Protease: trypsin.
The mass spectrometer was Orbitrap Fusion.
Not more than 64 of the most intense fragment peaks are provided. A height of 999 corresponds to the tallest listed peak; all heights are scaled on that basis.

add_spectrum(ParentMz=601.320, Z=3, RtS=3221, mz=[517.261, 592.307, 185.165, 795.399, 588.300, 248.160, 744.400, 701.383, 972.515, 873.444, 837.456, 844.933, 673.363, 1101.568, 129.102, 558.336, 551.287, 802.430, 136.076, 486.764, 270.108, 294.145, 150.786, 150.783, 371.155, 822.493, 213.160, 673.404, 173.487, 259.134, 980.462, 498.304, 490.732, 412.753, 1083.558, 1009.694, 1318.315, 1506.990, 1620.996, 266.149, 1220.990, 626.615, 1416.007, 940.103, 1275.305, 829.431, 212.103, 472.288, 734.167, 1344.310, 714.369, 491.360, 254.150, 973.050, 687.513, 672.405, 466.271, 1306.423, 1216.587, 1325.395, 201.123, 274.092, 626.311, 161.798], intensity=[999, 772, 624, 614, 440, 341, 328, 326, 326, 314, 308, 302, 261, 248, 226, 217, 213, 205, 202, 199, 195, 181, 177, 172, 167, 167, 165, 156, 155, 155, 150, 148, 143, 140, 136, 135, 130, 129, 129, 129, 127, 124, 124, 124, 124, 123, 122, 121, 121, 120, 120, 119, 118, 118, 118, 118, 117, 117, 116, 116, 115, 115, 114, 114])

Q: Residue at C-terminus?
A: Lysine (K).

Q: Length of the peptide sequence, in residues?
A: It has 16 residues.

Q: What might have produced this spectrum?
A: LVERPQNYTLAPGDTK (prob. 99%)

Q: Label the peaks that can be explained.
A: 129.102 (y_1-H2O), 136.076 (immonium Y), 185.165 (a_2), 213.160 (b_2), 248.160 (y_2), 259.134 (y_5(2+)), 270.108 (internal PGD), 371.155 (internal PGDT), 498.304 (b_4), 517.261 (y_5), 551.287 (b_9(2+)), 588.300 (y_6), 701.383 (y_7), 795.399 (y_14(2+)), 802.430 (y_8), 837.456 (b_7), 844.933 (y_15(2+)), 1083.558 (b_9-H2O), 1101.568 (b_9)

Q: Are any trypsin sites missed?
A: The peptide contains none.